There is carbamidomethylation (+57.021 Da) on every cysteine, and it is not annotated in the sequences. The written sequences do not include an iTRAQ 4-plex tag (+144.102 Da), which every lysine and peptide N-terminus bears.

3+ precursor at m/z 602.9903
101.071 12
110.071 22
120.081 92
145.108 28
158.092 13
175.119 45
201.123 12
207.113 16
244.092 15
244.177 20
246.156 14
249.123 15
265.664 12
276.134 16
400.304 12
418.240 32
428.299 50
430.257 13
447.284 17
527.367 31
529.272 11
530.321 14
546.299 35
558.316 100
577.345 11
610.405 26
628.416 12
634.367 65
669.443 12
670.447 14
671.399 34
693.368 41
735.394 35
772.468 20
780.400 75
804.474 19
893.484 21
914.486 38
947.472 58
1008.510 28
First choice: VWQLQDLSFQTAAR
Confidence: confident, 99%
Alternatives: none
Calculated mass: 1805.9546 Da; Explained intensity: 61%; Backbone bonds with an ion: 12 of 13; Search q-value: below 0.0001; Protein: UDP-glucose:glycoprotein glucosyltransferase 1 (Uggt1, Q6P5E4); Neutral mass: 1805.949 Da; Residues whose order the peaks leave open: T11-A12
Annotation:
y1 +R	175.12
y2 +A	246.16
y4 +TA	418.24
y5 +Q	546.30
y6 +F	693.37
y7 +S	780.40
y8 +L	893.48
y9 +D	1008.51
b1 +V	244.18
b2 +W	430.26
b3 +Q	558.32
b4 +L	671.40
b6 +QD	914.49
y1-NH3	158.09
y5-NH3	529.27
a3	530.32
int(LS)	201.12
int(QD)	244.09
int(FQ)	276.13
immonium Q	101.07
immonium F	120.08
intact tag	145.11

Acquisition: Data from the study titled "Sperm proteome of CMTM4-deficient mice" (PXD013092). Biological source: Mus musculus. Sample details: material: sperm; itraq mix: Cmtm4 knockout and wild type. Digestion: trypsin. Data acquired on Q Exactive.